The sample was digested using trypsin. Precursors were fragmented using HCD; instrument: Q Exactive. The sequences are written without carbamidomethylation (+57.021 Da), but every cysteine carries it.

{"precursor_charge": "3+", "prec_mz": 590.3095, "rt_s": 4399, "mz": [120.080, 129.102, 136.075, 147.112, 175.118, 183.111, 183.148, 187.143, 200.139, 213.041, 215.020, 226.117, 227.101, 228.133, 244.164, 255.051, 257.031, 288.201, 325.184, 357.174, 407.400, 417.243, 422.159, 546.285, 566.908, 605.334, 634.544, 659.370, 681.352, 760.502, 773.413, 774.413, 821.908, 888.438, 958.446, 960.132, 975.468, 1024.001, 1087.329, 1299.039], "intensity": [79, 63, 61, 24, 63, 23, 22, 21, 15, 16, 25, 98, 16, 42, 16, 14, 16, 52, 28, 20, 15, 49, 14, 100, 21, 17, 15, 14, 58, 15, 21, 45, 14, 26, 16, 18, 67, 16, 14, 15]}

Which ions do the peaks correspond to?
175.12 y1
200.14 a2
226.12 internal-PQ
227.10 internal-EP
228.13 b2
288.20 y2
325.18 internal-PQV
357.17 b3
417.24 y3
546.29 y4
659.37 y5
681.35 b6
773.41 y6
888.44 y7
958.45 y8-NH3
975.47 y8

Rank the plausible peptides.
INEPQVLSDNLEELR, 0.99

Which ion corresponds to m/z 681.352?
m/z: 681.352 | Ion: b6 | Description: the first 6 residues (INEPQV), charge 1+